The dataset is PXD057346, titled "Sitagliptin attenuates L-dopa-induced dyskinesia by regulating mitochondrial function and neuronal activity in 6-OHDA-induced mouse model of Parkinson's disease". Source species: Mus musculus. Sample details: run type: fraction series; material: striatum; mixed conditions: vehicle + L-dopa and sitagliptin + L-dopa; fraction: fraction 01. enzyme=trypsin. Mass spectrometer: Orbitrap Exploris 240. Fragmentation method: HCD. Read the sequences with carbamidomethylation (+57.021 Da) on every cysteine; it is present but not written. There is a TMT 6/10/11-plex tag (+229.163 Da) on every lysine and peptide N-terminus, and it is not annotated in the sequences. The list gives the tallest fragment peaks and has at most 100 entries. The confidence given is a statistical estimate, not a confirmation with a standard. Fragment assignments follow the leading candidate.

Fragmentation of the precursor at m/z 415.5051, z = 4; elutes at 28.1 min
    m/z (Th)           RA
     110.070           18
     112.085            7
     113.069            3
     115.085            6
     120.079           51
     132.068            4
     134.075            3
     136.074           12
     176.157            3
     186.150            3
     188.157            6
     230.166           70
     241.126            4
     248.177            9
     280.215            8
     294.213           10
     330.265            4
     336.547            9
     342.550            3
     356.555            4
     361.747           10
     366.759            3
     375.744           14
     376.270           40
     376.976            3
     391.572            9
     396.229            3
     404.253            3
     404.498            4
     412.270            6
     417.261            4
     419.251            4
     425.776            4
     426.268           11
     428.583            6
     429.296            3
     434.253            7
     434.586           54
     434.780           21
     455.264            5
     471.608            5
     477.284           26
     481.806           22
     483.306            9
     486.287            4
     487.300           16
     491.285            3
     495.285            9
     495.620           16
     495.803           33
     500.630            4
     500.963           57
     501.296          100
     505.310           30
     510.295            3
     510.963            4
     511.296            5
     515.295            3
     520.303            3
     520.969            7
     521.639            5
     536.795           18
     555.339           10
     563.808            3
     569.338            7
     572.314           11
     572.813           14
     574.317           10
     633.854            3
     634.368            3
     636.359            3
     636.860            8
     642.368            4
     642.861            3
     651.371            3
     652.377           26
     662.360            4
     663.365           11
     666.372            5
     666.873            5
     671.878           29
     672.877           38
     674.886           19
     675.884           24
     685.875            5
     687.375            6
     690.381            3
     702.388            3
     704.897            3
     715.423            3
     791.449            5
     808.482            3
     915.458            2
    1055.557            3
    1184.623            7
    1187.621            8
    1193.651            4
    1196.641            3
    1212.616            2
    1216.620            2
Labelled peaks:
* 376.270 = y1 +K
* 505.310 = y2 +E
* 652.377 = y3 +F
* 808.482 = y4 +R
* 455.264 = y5++ +T
* 536.795 = y6++ +Y
* 294.213 = b1++ +K
* 375.744 = b2++ +Y
* 426.268 = b3++ +T
* 336.547 = b4+++ +R
* 642.368 = b6++ +FE
* 428.583 = b6+++
* 487.300 = y2-H2O
* 634.368 = y3-H2O
* 791.449 = y4-NH3
* 396.229 = y4-NH3++
* 1055.557 = y6-NH3
* 417.261 = b3-H2O++
* 495.803 = b4-NH3++
* 569.338 = b5-NH3++
* 633.854 = b6-NH3++
* 112.085 = immonium R-NH3
* 120.079 = immonium F
* 136.074 = immonium Y
* 230.166 = intact tag
Plausible peptides: {"KYTRFEK": "99%"}
Modifications: only the fixed ones; Chemical formula: C69[13C]12H130N15[15N]3O18; Calculated monoisotopic mass: 1658.0124 Da; Precursor error: -12.7 ppm; Explained intensity: 34%; Precursor neutral mass: 1657.991 Da